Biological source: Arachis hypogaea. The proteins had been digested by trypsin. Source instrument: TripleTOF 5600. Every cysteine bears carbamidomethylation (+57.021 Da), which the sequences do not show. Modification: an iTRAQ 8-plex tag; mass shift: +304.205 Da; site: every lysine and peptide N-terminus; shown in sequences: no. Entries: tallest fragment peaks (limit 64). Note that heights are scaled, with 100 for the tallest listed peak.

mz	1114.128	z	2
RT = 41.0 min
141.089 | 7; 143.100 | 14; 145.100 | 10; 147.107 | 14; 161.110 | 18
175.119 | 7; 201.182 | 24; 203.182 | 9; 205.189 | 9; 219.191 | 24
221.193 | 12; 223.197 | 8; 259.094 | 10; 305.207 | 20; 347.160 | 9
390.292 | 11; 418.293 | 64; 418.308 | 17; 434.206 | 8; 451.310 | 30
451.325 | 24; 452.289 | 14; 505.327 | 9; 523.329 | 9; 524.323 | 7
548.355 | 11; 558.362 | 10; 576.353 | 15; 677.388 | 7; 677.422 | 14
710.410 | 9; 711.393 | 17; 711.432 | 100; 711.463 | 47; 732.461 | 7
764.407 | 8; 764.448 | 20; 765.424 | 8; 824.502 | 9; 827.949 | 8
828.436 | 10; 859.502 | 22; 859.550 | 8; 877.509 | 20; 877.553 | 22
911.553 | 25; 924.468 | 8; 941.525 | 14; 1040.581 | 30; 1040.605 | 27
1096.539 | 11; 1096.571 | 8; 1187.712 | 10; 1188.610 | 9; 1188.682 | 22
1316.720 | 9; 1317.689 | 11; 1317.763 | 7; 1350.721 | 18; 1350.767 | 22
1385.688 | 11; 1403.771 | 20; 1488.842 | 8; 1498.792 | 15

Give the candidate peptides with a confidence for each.
ISATSIYFESLPYK - 99%

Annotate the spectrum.
m/z 418.29: b1
m/z 451.33: y1
m/z 505.33: b2
m/z 558.36: b3-H2O
m/z 677.42: b4
m/z 711.43: y3
m/z 764.45: b5
m/z 824.50: y4
m/z 911.55: y5
m/z 1040.58: b7
m/z 1316.72: b9
m/z 1350.72: y8
m/z 1498.79: b11-H2O

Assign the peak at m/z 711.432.
m/z 711.432 corresponds to y3, i.e. the last 3 residues (PYK), charge 1+.

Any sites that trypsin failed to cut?
It has none.